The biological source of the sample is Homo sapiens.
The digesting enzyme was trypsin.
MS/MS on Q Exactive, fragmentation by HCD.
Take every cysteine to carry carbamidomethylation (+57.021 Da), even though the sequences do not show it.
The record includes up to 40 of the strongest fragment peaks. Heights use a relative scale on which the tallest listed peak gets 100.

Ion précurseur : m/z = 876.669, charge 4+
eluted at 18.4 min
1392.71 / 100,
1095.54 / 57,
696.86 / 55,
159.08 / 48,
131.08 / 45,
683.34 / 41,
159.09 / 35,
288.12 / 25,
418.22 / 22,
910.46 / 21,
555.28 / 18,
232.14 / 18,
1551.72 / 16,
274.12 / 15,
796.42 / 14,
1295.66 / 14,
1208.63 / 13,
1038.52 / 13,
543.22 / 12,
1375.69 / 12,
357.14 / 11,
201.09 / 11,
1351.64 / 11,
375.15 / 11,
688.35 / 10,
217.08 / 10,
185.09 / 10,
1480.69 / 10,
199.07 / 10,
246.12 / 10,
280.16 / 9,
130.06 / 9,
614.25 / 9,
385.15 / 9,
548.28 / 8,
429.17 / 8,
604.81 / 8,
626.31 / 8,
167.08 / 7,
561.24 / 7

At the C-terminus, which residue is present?
Arginine (R)

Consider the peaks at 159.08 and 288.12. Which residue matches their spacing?
The gap equals 129.04 and corresponds to glutamate (E), which has a residue mass of 129.04.

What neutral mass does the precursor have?
3502.647 Da, found by subtracting 1.00728 from the m/z and multiplying the difference by 4.

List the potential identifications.
- SAESWAESCLWEHGPASLLPSIGQNLGAHWGR (almost certain)

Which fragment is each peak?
[(232.14, "y2"), (418.22, "y3"), (555.28, "y4"), (626.31, "y5"), (683.34, "y6"), (796.42, "y7"), (910.46, "y8"), (1038.52, "y9"), (1095.54, "y10"), (548.28, "y10^2"), (1208.63, "y11"), (604.81, "y11^2"), (1295.66, "y12"), (1392.71, "y13"), (696.86, "y13^2"), (159.08, "b2"), (288.12, "b3"), (375.15, "b4"), (1375.69, "y13-NH3"), (688.35, "y13-NH3^2"), (357.14, "b4-H2O"), (543.22, "b5-H2O"), (614.25, "b6-H2O"), (131.08, "a2"), (167.08, "int(PS-H2O)"), (185.09, "int(PS)"), (199.07, "int(ES-H2O)"), (201.09, "int(AE)"), (217.08, "int(ES)"), (246.12, "int(SW-CO)"), (274.12, "int(SW)"), (159.09, "imm(W)")]

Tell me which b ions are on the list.
b2, b3 and b4.

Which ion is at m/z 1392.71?
Identity of m/z 1392.71: y13 - the last 13 residues (PSIGQNLGAHWGR), charge 1+.